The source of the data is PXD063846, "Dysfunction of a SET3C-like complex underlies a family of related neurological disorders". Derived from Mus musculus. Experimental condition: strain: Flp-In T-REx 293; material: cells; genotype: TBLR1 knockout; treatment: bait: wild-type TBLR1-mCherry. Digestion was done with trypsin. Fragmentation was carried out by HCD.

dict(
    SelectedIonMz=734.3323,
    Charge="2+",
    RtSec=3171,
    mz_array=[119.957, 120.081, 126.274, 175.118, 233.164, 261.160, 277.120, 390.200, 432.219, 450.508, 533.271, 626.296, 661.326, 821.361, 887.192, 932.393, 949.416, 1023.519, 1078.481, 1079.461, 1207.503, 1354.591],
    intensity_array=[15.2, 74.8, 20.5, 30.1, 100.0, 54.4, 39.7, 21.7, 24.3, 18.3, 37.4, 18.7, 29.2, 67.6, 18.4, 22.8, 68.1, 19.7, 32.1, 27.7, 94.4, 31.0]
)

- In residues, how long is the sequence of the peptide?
  The peptide has 11 residues.

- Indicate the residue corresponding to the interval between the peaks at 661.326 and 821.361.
  Measured gap 160.035 versus residue mass 160.031: a match to cysteine (C) with carbamidomethylation.

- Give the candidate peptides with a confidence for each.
  IFEEQC[+57.0215]QTQER
Assignment confidence: almost certain
Alternatives: none close

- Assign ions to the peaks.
  120.081 immonium F, 175.118 y1, 233.164 a2, 261.160 b2, 277.120 internal FE, 390.200 b3, 432.219 y3, 533.271 y4, 661.326 y5, 821.361 y6, 932.393 y7-NH3, 949.416 y7, 1207.503 y9, 1354.591 y10